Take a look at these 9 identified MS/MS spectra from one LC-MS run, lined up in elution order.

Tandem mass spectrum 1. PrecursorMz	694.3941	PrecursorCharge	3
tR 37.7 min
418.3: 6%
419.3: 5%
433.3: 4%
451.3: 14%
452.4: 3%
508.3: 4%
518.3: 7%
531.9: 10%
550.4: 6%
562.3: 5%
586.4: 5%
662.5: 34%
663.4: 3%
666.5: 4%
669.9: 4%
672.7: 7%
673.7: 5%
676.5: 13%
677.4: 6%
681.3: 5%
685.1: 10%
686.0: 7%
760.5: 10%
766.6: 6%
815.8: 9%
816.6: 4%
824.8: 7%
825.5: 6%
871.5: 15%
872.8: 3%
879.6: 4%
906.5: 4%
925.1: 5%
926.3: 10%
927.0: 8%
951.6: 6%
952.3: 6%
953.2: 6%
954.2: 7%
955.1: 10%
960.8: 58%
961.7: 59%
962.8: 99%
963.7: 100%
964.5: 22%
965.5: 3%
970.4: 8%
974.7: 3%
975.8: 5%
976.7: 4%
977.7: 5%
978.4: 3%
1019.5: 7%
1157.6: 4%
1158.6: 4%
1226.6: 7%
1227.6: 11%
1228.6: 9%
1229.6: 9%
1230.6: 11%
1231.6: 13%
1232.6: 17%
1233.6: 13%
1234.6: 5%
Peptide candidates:
1. [TMTpro]-QEESQRPIQMVK[TMTpro] - 90%
Modifications: a TMTpro tag on the N-terminus and a TMTpro tag on K12; Matched intensity: 10%; Neutral mass: 2080.160 Da
Matched peaks: 451.3 (y1), 760.5 (y10^2 or b4-18), 531.9 (b6^2), 815.8 (b11^2 or y11-18^2), 1019.5 (y6), 550.4 (y2), 766.6 (b10^2), 562.3 (b2), 681.3 (y3), 906.5 (b5), 452.4 (y1 13C)

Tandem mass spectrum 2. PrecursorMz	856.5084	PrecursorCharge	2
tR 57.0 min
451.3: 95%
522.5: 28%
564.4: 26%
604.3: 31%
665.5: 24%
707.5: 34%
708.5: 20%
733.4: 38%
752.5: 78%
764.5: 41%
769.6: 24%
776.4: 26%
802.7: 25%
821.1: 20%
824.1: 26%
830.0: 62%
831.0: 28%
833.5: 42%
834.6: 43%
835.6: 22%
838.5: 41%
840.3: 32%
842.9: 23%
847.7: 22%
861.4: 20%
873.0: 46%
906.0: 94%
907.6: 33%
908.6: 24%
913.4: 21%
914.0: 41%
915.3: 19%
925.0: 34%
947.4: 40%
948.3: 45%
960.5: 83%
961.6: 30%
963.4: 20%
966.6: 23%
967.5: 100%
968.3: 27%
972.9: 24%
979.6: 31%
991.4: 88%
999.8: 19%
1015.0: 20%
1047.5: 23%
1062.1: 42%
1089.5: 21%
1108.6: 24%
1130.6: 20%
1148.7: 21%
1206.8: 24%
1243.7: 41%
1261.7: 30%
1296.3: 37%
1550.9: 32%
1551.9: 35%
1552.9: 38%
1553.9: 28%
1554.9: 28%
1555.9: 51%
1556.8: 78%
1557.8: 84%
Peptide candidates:
1. [TMTpro]-GLEEQVSTLK[TMTpro] - 99%
Modifications: a TMTpro tag on the N-terminus and a TMTpro tag on K10; Matched intensity: 27%; Neutral mass: 1711.002 Da
Matched peaks: 451.3 (y1), 960.5 (b6), 752.5 (y4), 1243.7 (b9-18), 733.4 (b4), 604.3 (b3), 979.6 (y6), 961.6 (b6 13C), 1261.7 (b9), 564.4 (y2), 1108.6 (y7), 665.5 (y3), 1047.5 (b7), 847.7 (parent-18^2), 1148.7 (b8), 861.4 (b5), 1130.6 (b8-18)

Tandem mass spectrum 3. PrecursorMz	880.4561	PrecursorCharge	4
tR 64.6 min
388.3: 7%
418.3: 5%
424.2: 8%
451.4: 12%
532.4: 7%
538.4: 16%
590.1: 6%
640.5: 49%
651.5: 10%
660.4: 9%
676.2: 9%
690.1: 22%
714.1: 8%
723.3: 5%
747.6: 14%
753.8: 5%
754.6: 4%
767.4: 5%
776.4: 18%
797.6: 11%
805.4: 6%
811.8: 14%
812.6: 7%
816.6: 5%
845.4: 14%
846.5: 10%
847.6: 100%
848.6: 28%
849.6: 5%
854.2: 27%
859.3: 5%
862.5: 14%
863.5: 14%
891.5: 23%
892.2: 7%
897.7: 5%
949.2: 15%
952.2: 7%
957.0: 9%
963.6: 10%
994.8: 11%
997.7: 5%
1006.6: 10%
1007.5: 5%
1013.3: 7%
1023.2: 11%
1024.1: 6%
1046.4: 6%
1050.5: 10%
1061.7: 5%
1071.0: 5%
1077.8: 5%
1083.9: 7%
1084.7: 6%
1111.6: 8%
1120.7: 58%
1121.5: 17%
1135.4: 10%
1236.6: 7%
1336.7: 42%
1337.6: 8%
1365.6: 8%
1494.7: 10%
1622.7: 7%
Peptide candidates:
1. [TMTpro]-IGDGEDDETEEGAGDMSQVK[TMTpro]PVLSK[TMTpro] - 99%
Modifications: a TMTpro tag on the N-terminus, a TMTpro tag on K20 and a TMTpro tag on K25; Matched intensity: 63%; Neutral mass: 3517.795 Da
Matched peaks: 847.6 (y5), 1120.7 (b19^2), 640.5 (y6^2), 1336.7 (b20^2), 848.6 (y5 13C), 891.5 (b6), 690.1 (y7^2), 776.4 (b5), 538.4 (y2), 949.2 (y12^2), 811.8 (b13^2), 451.4 (y1), 797.6 (y9^2), 1135.4 (b8), 963.6 (b16^2), 1006.6 (b7 or b17^2), 651.5 (y3), 1494.7 (b11), 1365.6 (b10), 424.2 (y5^2), 1111.6 (b19-18^2), 1236.6 (b9), 1013.3 (y14^2), 1622.7 (b13), 418.3 (b1), 767.4 (b12-18^2), 1071.0 (b18^2), 1077.8 (y15^2)

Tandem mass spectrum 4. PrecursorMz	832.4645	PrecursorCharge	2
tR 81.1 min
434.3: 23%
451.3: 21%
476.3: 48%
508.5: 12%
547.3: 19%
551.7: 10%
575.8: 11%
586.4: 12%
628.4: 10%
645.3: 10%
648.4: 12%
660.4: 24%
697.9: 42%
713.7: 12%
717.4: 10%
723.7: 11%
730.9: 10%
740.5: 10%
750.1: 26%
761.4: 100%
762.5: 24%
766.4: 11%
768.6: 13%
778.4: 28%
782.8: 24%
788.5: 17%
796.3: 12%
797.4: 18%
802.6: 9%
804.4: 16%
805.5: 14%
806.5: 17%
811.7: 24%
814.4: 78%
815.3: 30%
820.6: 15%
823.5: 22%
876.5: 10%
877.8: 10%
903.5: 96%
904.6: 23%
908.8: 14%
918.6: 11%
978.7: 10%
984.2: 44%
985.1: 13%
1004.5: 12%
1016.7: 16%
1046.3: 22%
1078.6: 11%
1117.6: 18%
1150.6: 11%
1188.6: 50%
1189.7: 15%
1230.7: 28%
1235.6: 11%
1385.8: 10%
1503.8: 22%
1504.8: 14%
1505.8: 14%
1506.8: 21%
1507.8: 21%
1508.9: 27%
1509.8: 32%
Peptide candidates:
1. [TMTpro]-ELLQDIGDTLSR - 99%
Modifications: a TMTpro tag on the N-terminus; Matched intensity: 41%; Neutral mass: 1662.914 Da
Matched peaks: 761.4 (y7), 903.5 (b5), 1188.6 (b8), 476.3 (y4), 1230.7 (y11), 660.4 (b3), 762.5 (y7 13C), 904.6 (b5 13C), 434.3 (b1), 823.5 (parent-18^2), 547.3 (b2), 1117.6 (y10), 788.5 (b4), 1016.7 (b6), 1189.7 (b8 13C), 648.4 (y6), 1004.5 (y9), 1385.8 (b10-17), 876.5 (y8)

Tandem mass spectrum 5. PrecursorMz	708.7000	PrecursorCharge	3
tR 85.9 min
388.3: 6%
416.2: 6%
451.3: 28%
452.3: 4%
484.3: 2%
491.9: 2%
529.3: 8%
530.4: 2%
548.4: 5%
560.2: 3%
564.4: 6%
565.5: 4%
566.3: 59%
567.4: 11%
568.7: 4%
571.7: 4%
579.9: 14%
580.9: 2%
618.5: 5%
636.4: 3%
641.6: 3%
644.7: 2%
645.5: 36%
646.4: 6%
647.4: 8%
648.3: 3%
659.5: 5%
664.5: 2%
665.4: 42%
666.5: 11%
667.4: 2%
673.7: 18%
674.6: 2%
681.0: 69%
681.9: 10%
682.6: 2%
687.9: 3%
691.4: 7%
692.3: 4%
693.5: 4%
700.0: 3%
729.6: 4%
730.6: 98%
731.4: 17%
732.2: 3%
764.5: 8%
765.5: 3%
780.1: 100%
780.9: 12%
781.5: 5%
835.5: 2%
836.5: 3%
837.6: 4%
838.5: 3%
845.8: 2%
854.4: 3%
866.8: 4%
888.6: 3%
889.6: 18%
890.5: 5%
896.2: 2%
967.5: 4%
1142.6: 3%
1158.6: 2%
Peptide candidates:
1. [TMTpro]-M[Oxidation]EAEDYVMAVVDK[TMTpro] - 90%
2. [TMTpro]-MEAEDYVM[Oxidation]AVVDK[TMTpro] - 10%
The doubt is over which residue is modified.
Modifications: a TMTpro tag on the N-terminus, oxidation on M1 and a TMTpro tag on K13; Matched intensity: 69%; Neutral mass: 2123.078 Da
Matched peaks, taking the likeliest candidate: 780.1 (b11^2), 730.6 (b10^2), 681.0 (b9^2), 566.3 (y2), 665.4 (y3), 645.5 (b8^2), 451.3 (y1), 579.9 (b7^2), 666.5 (y3 13C), 567.4 (y2 13C), 647.4 (y3-18), 764.5 (y4), 548.4 (y2-18), 765.5 (y4 13C), 648.3 (y3-18 13C), 835.5 (y5), 1158.6 (b7)

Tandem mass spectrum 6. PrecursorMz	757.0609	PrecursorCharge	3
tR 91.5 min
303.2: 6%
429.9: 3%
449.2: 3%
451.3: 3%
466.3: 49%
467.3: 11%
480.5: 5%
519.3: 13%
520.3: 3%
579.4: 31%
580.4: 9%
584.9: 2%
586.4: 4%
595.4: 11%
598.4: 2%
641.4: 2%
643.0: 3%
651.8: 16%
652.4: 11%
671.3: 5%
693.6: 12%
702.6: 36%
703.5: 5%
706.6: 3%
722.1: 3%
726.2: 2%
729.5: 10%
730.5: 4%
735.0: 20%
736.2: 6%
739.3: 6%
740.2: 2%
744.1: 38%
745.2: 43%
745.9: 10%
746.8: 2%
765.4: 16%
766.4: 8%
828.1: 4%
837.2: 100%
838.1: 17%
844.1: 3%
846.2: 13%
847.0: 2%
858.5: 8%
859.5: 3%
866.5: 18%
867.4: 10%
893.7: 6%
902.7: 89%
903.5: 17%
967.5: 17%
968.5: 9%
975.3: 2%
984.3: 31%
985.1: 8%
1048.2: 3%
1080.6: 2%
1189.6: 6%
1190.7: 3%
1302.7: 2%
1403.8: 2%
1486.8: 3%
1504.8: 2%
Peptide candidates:
1. [TMTpro]-DVPLETDDLTTWLYQR - 99%
Modifications: a TMTpro tag on the N-terminus; Matched intensity: 77%; Neutral mass: 2268.161 Da
Matched peaks: 837.2 (b12-18^2), 902.7 (b13^2), 466.3 (y3), 744.1 (b11-18^2), 702.6 (b10^2), 579.4 (y4), 984.3 (b14^2), 866.5 (y6), 967.5 (y7), 765.4 (y5), 651.8 (b9^2), 846.2 (b12^2), 519.3 (b2), 693.6 (b10-18^2), 467.3 (y3 13C), 595.4 (b8^2), 729.5 (b4), 867.4 (y6 13C), 968.5 (y7 13C), 580.4 (y4 13C), 766.4 (y5 13C), 858.5 (b5), 893.7 (b13-18^2), 303.2 (y2), 1189.6 (b8), 730.5 (b4 13C), 586.4 (b8-18^2), 1048.2 (b15^2), 449.2 (y3-17), 1190.7 (b8 13C), 1486.8 (b11-18), 520.3 (b2 13C), 859.5 (b5 13C), 706.6 (y11^2), 643.0 (b9-18^2), 1080.6 (y8), 1403.8 (b10), 1302.7 (b9), 1504.8 (b11)

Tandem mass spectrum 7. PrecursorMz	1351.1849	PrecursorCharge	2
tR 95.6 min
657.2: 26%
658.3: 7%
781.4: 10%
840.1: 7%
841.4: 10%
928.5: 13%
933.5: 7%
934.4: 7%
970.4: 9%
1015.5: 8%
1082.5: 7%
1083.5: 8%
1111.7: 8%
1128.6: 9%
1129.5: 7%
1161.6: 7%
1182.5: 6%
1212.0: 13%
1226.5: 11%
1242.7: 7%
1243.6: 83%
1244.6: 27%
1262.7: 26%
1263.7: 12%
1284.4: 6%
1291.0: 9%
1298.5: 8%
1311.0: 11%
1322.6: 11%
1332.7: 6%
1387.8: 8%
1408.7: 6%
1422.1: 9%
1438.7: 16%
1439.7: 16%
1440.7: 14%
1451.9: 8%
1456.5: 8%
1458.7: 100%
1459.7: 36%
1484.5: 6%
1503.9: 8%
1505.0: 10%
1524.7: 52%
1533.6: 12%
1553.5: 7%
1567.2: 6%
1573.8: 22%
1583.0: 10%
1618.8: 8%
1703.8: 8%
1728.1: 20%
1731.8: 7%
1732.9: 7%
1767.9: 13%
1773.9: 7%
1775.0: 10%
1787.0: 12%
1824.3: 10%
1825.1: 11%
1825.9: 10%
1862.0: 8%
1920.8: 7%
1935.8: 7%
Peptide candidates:
1. [TMTpro]-SNQFFSLDPVTGAVTTAEELDR - 90%
Modifications: a TMTpro tag on the N-terminus; Matched intensity: 46%; Neutral mass: 2700.355 Da
Matched peaks: 1458.7 (y14), 1243.6 (b8), 1459.7 (y14 13C), 1262.7 (y12), 1573.8 (y15), 1439.7 (b10), 928.5 (b5), 1767.9 (b14), 1263.7 (y12 13C), 1322.6 (b9-18), 1226.5 (b8-17), 781.4 (b4), 1775.0 (y17 13C), 1128.6 (b7), 1111.7 (b7-17), 1773.9 (y17), 1129.5 (b7 13C), 934.4 (y8), 1161.6 (y11)

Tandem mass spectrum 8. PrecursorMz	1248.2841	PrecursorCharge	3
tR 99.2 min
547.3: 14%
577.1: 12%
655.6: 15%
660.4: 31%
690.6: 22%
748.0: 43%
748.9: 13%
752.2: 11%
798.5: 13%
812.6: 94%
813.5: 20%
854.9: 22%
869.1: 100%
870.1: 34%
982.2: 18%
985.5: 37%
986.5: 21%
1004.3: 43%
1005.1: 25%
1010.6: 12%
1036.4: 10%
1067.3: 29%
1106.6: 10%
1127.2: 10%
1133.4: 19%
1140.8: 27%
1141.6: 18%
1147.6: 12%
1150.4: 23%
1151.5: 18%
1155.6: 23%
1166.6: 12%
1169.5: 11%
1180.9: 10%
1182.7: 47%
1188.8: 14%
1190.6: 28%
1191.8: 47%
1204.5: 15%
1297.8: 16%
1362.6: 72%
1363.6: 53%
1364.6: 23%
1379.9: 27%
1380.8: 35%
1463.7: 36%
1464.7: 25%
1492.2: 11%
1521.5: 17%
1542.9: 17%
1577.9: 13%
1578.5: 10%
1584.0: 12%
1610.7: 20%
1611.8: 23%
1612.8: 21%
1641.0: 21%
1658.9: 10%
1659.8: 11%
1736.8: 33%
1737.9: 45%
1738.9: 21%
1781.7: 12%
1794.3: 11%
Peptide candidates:
1. [TMTpro]-QNIPLDGHEADEIPEGLFTPDNFQALLEC[Carbamidomethyl]R - 99%
Modifications: a TMTpro tag on the N-terminus and carbamidomethylation on C29; Matched intensity: 58%; Neutral mass: 3741.830 Da
Matched peaks: 869.1 (b13^2), 812.6 (b12^2), 1362.6 (y11), 1363.6 (y11 13C), 1182.7 (y20^2), 748.0 (b11^2), 1004.3 (y17^2), 985.5 (b6), 1463.7 (y12), 1736.8 (b13), 660.4 (b3), 1067.3 (b17^2), 1379.9 (y24^2), 1140.8 (b18^2), 1464.7 (y12 13C), 1611.8 (y13 13C), 1150.4 (y9), 690.6 (b10^2), 986.5 (b6 13C), 1610.7 (y13), 982.2 (b15^2), 1151.5 (y9 13C), 547.3 (b2), 577.1 (y4), 1010.6 (b16^2), 1584.0 (b26^2), 1492.2 (b24^2), 1036.4 (y8)

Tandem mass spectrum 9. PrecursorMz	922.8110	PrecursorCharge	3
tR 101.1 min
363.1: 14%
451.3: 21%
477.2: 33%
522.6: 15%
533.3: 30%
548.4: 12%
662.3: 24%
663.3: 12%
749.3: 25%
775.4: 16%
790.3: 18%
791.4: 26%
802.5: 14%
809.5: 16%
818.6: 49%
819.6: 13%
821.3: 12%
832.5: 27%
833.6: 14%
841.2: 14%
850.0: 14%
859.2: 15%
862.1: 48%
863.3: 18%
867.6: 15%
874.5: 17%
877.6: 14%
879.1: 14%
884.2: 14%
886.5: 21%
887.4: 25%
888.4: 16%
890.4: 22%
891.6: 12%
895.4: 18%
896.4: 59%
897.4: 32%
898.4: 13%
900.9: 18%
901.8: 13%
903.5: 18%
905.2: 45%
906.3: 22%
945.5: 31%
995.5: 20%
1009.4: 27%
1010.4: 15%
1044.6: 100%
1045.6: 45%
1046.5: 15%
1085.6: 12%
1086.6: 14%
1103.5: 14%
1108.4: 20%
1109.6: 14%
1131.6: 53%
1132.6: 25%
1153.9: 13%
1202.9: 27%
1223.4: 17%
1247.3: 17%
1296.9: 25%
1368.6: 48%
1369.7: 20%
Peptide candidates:
1. [TMTpro]-LVEEGIVSPSDLDLVM[Oxidation]SEGLGMR - 99%
Modifications: a TMTpro tag on the N-terminus and oxidation on M16; Matched intensity: 53%; Neutral mass: 2765.411 Da
Matched peaks: 1044.6 (b7), 896.4 (y8), 1131.6 (b8), 818.6 (y15^2), 862.1 (y16^2), 1045.6 (b7 13C), 897.4 (y8 13C), 945.5 (b6), 533.3 (y5), 1202.9 (b20^2), 832.5 (b5), 749.3 (y7), 1296.9 (b22^2), 1132.6 (b8 13C), 662.3 (y6), 886.5 (b14^2), 1108.4 (y10), 995.5 (y9), 1223.4 (y11), 809.5 (y15-18^2), 775.4 (b4), 363.1 (y3), 833.6 (b5 13C), 1109.6 (y10 13C), 877.6 (b14-18^2), 663.3 (y6 13C)

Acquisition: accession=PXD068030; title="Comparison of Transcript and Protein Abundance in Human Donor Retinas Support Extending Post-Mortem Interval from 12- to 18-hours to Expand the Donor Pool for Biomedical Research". The biological source of the sample is Homo sapiens. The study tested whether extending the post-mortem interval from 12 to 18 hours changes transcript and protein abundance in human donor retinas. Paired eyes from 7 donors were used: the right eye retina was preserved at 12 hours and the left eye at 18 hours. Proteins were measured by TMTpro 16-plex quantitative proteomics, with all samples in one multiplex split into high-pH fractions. Sample conditions: material: retina (macular punch inferior to fovea); mixed in multiplex: post-mortem interval 12 h and 18 h, 7 donors; fraction: high pH fraction 24% acetonitrile. enzyme=trypsin. Fragmentation: CID; instrument: Orbitrap Eclipse. MS2 resolution: low (0.5 m/z tolerance).